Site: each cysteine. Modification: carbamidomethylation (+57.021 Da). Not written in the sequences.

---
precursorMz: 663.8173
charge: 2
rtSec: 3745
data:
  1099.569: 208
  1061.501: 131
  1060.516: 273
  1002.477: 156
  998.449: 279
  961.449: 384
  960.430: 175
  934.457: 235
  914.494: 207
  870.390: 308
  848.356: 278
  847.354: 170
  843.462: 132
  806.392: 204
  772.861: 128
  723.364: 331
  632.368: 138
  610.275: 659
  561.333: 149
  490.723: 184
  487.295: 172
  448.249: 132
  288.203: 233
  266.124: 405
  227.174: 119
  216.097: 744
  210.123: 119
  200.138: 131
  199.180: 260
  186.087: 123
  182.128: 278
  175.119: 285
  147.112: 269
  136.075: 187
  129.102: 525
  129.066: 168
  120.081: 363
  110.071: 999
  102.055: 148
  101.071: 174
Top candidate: TNIQM[Oxidation]IGAFCR
Probability: 99%
Calculated monoisotopic mass: 1325.6220 Da | Mass error: -1.5 ppm | Intensity explained: 34% | Backbone bonds with an ion: 6 of 10 | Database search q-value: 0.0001 | Precursor neutral mass: 1325.620 Da | Order not shown by the fragments: T1-N2, G7-C10
Peaks accounted for: 175.12 = y1, 610.28 = y5, 723.36 = y6, 870.39 = y7, 998.45 = y8, 216.10 = b2, 806.39 = y7-64, 934.46 = y8-64, 101.07 = imm. Q, 120.08 = imm. F

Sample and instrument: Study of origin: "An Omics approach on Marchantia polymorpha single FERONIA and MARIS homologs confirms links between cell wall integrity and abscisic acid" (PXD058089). Species: Marchantia polymorpha. Conditions of this sample: run type: fraction series; material: thallus with rhizoids; pooled conditions: Tak-1, Tak-2, Mpfer-1, Mpmri-1; extract: strong cation exchange fractionation; fraction: SCX fraction 8. The proteins underwent trypsin digestion. Setup: Q Exactive Plus, HCD.